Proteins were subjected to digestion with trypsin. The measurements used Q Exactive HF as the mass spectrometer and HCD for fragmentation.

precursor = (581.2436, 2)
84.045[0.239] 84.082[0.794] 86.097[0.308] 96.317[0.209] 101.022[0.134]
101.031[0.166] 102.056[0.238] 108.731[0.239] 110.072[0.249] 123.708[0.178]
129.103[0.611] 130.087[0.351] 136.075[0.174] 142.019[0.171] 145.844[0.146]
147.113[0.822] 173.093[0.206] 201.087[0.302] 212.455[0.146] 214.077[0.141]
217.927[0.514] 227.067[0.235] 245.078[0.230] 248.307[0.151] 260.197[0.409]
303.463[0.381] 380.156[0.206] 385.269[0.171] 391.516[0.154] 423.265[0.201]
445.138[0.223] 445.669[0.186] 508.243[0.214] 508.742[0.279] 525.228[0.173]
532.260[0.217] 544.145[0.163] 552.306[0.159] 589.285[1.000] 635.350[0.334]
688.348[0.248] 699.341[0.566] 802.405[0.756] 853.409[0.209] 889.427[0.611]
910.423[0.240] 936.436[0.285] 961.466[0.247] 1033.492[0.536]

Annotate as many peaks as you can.
y1 +K	147.113
y2 +L	260.197
y3 +Y	423.265
y4 +E	552.306
y5 +M[Oxidation]	699.341
b2 +ED	245.078
y1-H2O	129.103
y1-NH3	130.087
b2-H2O	227.067
b4-H2O	445.138
a1	102.056
Imm-E-H2O	84.045
Imm-K-NH3	84.082
Imm-L/I	86.097
Imm-Y	136.075

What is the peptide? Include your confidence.
EDAM[Oxidation]M[Oxidation]EYLK
Certainty: secure, 99%

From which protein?
Moesin/ezrin/radixin homolog 1 (Moe, P46150), residues 186 to 194; it is shared, with other genes numbering 1.

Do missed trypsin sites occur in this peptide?
There are none.